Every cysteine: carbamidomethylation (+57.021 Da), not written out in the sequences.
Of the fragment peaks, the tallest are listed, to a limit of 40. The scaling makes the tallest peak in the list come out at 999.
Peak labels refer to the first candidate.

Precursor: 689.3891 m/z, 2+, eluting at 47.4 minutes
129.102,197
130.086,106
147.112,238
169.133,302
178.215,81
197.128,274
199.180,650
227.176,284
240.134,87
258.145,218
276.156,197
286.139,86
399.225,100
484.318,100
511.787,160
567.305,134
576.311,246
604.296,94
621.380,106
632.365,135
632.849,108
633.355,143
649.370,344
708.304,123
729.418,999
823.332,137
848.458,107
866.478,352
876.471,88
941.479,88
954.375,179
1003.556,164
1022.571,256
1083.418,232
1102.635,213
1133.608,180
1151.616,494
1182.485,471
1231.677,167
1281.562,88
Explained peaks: y1 +K (147.112); y2 +E (276.156); y6 (632.365); y7 +P (729.418); y8 +H (866.478); y10 +GV (1022.571); y10++ (511.787); y11 +E (1151.616); y11++ (576.311); y12++ +I (632.849); b2 +LI (227.176); b6 (649.370); b10 (1003.556); b11 +V (1102.635); b12 +E (1231.677); y1-H2O (129.102); y1-NH3 (130.086); y2-H2O (258.145); y8-H2O (848.458); y11-H2O (1133.608); y11-H2O++ (567.305); a2 (199.180); a6 (621.380); internal EGV (286.139); internal IEGV (399.225); y12++ 13C (633.355)
Sequence: LIEGVHPGSLVEK (confident, 99%)
Modifications: none
Molecular formula: C62H104N16O19
Theoretical neutral mass: 1376.7664 Da
Backbone bonds with an ion: 9 of 12
Protein match: Stromal interaction molecule 1 (STIM1, Q13586)
Location: 559-571
Taxon: Homo sapiens

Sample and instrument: The specimen is from Homo sapiens. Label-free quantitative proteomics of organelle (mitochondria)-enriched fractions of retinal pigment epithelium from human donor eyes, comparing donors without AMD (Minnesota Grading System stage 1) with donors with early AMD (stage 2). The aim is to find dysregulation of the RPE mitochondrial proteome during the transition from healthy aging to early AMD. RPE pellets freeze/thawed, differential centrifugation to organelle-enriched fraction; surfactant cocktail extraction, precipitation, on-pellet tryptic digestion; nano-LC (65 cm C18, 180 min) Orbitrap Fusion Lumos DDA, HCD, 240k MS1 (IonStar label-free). Proteins were digested with trypsin. The mass spectrometer was Orbitrap Fusion Lumos.